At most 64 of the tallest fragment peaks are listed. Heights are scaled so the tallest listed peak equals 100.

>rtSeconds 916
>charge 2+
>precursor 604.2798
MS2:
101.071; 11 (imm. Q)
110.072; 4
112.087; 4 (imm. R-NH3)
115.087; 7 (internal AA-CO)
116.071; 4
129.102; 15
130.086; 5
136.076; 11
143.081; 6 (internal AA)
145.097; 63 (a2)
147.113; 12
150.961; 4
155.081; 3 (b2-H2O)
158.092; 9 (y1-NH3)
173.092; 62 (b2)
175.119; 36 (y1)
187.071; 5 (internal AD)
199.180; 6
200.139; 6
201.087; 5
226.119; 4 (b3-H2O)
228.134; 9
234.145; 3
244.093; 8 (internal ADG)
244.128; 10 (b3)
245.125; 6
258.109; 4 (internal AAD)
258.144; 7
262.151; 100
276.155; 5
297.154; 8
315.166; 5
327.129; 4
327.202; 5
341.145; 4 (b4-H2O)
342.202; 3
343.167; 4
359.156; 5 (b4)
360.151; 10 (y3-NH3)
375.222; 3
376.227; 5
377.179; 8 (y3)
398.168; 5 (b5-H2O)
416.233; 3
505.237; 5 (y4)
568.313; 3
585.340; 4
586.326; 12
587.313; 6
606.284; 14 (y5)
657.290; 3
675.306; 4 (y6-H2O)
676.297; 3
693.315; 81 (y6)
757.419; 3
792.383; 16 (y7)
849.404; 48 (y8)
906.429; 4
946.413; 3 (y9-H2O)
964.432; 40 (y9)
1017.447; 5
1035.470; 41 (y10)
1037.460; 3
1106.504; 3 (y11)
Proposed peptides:
#1 TAADGVSTQSDR (prob. 0.98)
Molecular formula: C46H78N16O22
Matched intensity: 65%
Bonds covered: 10 of 11
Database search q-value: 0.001

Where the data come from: Species sampled: Bacillus amyloliquefaciens. Sample conditions: strain: Ba168 (CGMCC 6462); material: culture supernatant proteins; medium: inorganic nitrogen medium (glucose, ammonium sulfate); time: 72 h; extract: ammonium sulfate precipitate, tryptic digest. The digest was prepared with trypsin. Spectrometer: Q Exactive.